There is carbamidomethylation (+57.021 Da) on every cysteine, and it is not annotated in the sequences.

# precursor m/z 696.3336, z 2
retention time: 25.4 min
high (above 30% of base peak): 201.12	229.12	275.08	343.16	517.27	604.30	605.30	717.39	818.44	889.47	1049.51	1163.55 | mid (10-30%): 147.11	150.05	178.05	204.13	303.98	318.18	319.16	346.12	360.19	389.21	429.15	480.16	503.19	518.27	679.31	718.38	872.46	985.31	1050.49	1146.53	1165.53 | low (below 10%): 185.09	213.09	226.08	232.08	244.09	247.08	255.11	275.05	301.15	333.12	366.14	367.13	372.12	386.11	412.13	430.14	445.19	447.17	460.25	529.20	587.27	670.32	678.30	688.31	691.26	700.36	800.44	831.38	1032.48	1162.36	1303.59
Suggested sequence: VENCATLSGAANGK - 99%
Protein match: Tetranectin (CLEC3B, Q2KIS7); Residues: 170-183; Protein's organism: Bos taurus; Measured neutral mass: 1390.653 Da; Residues the ladder does not order: V1-E2
Peak annotations: [(147.11, "y1"), (201.12, "a2"), (204.13, "y2"), (226.08, "internal EN-H2O"), (229.12, "b2"), (232.08, "internal CA"), (244.09, "internal EN"), (247.08, "internal NC-CO"), (275.08, "internal NC"), (301.15, "y3-NH3"), (318.18, "y3"), (333.12, "internal CAT"), (343.16, "b3"), (346.12, "internal NCA"), (389.21, "y4"), (447.17, "internal NCAT"), (460.25, "y5"), (503.19, "b4"), (517.27, "y6"), (587.27, "y7-NH3"), (604.30, "y7"), (700.36, "y8-NH3"), (717.39, "y8"), (818.44, "y9"), (889.47, "y10"), (1032.48, "y11-NH3"), (1049.51, "y11"), (1146.53, "y12-NH3"), (1163.55, "y12")]

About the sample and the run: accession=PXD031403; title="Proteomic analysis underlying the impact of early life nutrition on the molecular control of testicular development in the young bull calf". The origin of the sample is Bos taurus. Testis tissue homogenized, digested with PreOmics iST kit; label-free DDA on Q Exactive HF-X with M-Class UPLC, C18 column, 85 min gradient. Sample conditions: material: testes parenchyma. Protein cleavage by trypsin. The data were collected using HCD fragmentation.